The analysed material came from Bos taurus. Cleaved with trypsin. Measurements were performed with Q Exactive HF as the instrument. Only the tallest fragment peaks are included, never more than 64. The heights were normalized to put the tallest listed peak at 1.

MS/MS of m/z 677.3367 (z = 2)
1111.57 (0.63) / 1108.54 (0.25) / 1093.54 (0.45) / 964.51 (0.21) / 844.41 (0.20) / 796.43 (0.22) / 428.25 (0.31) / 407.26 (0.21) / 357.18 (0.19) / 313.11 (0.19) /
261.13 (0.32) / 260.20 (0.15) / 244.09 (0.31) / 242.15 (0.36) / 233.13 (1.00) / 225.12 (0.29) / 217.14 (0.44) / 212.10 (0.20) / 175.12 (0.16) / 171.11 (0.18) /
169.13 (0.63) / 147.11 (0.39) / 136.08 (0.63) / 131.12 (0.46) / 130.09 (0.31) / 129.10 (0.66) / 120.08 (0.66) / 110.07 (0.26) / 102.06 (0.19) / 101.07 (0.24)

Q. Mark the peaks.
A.
147.11	y1
260.20	y2
407.26	y3
964.51	y8
1093.54	y9
261.13	b2
129.10	y1-H2O
130.09	y1-NH3
233.13	a2
102.06	immonium E
120.08	immonium F

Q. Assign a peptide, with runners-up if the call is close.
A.
#1 M(ox)LEENNLSFLK (confidence 99%)

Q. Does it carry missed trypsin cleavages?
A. No site was missed.

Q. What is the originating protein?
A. Caspase-8 (CASP8, Q2LGB8), residues 53 to 63.

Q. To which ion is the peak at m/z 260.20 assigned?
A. Assignment for m/z 260.20: y2, i.e. the last 2 residues (LK), charge 1+.

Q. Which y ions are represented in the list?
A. y1, y2, y3, y8 and y9.